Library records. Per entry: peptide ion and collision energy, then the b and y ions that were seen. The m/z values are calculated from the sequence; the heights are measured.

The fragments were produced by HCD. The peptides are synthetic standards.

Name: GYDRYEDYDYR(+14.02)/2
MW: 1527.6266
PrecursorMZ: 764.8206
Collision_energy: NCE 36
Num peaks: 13
189.135 170 y1
221.092 20 b2
336.119 20 b3
352.198 999 y2
492.220 50 b4
597.265 70 y8^2+
630.288 110 y4
745.315 50 y5
784.326 50 b6
874.358 60 y6
899.353 270 b7
1037.421 100 y7
1177.443 500 b9

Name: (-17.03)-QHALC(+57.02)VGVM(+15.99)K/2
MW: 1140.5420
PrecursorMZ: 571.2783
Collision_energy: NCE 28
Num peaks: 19
147.113 190 y1
249.098 909 b2
294.148 539 y2
320.135 999 b3
375.174 10 b7^2+
393.217 60 y3
424.708 20 b8^2+
433.219 460 b4
450.238 509 y4
515.762 40 y9^2+
549.307 290 y5
593.250 280 b5
692.318 160 b6
709.337 589 y6
749.340 180 b7
822.421 320 y7
848.408 130 b8
893.458 360 y8
995.444 60 b9

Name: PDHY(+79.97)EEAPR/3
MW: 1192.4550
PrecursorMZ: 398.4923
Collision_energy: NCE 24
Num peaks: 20
136.589 80 y2^2+
172.108 20 y3^2+
175.119 170 y1
175.577 180 b3^2+
272.172 859 y2
297.091 230 b4^2+
343.209 619 y3
350.146 350 b3
361.613 669 b5^2+
426.134 549 b6^2+
461.653 240 b7^2+
472.251 689 y4
491.195 110 y7^2+
548.708 999 y8^2+
593.176 170 b4
601.294 340 y5
722.218 120 b5
844.324 190 y6
851.261 140 b6
922.298 30 b7

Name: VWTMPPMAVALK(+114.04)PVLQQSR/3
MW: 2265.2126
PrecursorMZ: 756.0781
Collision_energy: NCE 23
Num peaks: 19
175.119 10 y1
286.155 330 b2
387.203 200 b3
414.240 20 y7^2+
518.243 60 b4
535.309 20 y8^2+
591.851 20 y9^2+
627.370 40 y10^2+
631.352 20 y5
720.381 10 b12^2+
826.469 40 y14^2+
827.473 220 y7
874.983 999 b15^2+
940.516 170 y16^2+
991.040 649 y17^2+
1013.495 10 b9
1069.611 30 y8
1182.695 20 y9
1253.732 20 y10

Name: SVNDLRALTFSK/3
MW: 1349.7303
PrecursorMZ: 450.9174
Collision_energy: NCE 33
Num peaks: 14
147.113 300 y1
187.108 310 b2
234.145 500 y2
381.213 120 y3
411.745 20 y7^2+
468.287 769 y8^2+
482.261 100 y4
525.801 110 y9^2+
582.822 999 y10^2+
595.345 20 y5
632.356 90 y11^2+
666.382 50 y6
822.483 20 y7
935.567 20 y8

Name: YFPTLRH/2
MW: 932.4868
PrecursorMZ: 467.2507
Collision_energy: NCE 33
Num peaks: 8
156.077 410 y1
311.139 40 b2
312.185 490 y5^2+
385.719 20 y6^2+
425.262 100 y3
526.310 270 y4
623.362 999 y5
770.431 30 y6

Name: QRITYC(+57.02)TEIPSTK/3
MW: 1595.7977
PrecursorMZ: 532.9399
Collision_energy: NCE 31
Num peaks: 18
147.113 140 y1
216.626 70 y4^2+
248.160 110 y2
285.167 40 b2
335.193 70 y3
398.251 40 b3
411.700 40 b6^2+
432.245 999 y4
468.229 50 y8^2+
499.299 290 b4
545.329 270 y5
662.362 450 b5
674.372 210 y6
775.420 340 y7
822.393 120 b6
923.440 50 b7
935.450 110 y8
1052.483 110 b8